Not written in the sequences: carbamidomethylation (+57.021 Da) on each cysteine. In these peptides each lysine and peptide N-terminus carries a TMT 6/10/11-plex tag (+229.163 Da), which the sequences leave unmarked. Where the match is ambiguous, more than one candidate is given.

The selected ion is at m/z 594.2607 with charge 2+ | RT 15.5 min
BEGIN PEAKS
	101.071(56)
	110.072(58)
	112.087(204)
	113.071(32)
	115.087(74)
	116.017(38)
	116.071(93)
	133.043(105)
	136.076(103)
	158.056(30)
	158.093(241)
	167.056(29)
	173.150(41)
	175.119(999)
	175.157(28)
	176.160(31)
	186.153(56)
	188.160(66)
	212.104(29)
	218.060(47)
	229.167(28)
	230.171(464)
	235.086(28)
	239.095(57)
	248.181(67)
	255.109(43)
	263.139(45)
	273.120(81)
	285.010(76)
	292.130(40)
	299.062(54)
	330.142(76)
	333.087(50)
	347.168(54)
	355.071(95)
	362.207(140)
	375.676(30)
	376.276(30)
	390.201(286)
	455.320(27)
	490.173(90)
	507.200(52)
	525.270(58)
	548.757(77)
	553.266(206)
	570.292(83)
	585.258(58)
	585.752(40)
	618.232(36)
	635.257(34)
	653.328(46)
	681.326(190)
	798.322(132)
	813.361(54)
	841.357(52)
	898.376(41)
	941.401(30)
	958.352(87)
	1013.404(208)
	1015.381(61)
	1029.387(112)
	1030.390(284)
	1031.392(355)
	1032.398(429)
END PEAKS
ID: CYQCGDR
Confidence: 0.99
Modifications: only the fixed ones
Theoretical neutral mass: 1186.5062 Da
Share of listed intensity explained: 61%
Protein match: Serine and arginine rich splicing factor 7a (srsf7a, I3IYM5)
Residues: 109-115
Species: Oreochromis niloticus
Peak assignments:
BEGIN PEAKS
	101.071(56) "immonium Q"
	110.072(58) "?"
	112.087(204) "immonium R-NH3"
	113.071(32) "?"
	115.087(74) "?"
	116.017(38) "?"
	116.071(93) "?"
	133.043(105) "immonium C(cam)"
	136.076(103) "immonium Y"
	158.056(30) "?"
	158.093(241) "y1-NH3"
	167.056(29) "?"
	173.150(41) "?"
	175.119(999) "y1"
	175.157(28) "?"
	176.160(31) "?"
	186.153(56) "?"
	188.160(66) "?"
	212.104(29) "?"
	218.060(47) "internal CG"
	229.167(28) "?"
	230.171(464) "intact tag"
	235.086(28) "?"
	239.095(57) "?"
	248.181(67) "?"
	255.109(43) "?"
	263.139(45) "?"
	273.120(81) "y2-NH3"
	285.010(76) "?"
	292.130(40) "internal YQ"
	299.062(54) "?"
	330.142(76) "y3-NH3"
	333.087(50) "internal CGD"
	347.168(54) "y3"
	355.071(95) "?"
	362.207(140) "a1"
	375.676(30) "?"
	376.276(30) "?"
	390.201(286) "b1"
	455.320(27) "?"
	490.173(90) "y4-NH3"
	507.200(52) "y4"
	525.270(58) "a2"
	548.757(77) "?"
	553.266(206) "b2"
	570.292(83) "?"
	585.258(58) "parent-H2O^2"
	585.752(40) "parent-NH3^2"
	618.232(36) "y5-NH3"
	635.257(34) "y5"
	653.328(46) "a3"
	681.326(190) "b3"
	798.322(132) "y6"
	813.361(54) "a4"
	841.357(52) "b4"
	898.376(41) "b5"
	941.401(30) "?"
	958.352(87) "?"
	1013.404(208) "b6"
	1015.381(61) "?"
	1029.387(112) "?"
	1030.390(284) "?"
	1031.392(355) "?"
	1032.398(429) "?"
END PEAKS

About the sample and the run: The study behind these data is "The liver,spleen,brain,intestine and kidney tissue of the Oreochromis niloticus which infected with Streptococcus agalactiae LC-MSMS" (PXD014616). The material is from Oreochromis niloticus niloticus. Recorded for this sample: fraction: 5. Digestion was done with trypsin. Mass spectrometer Q Exactive, fragmentation HCD.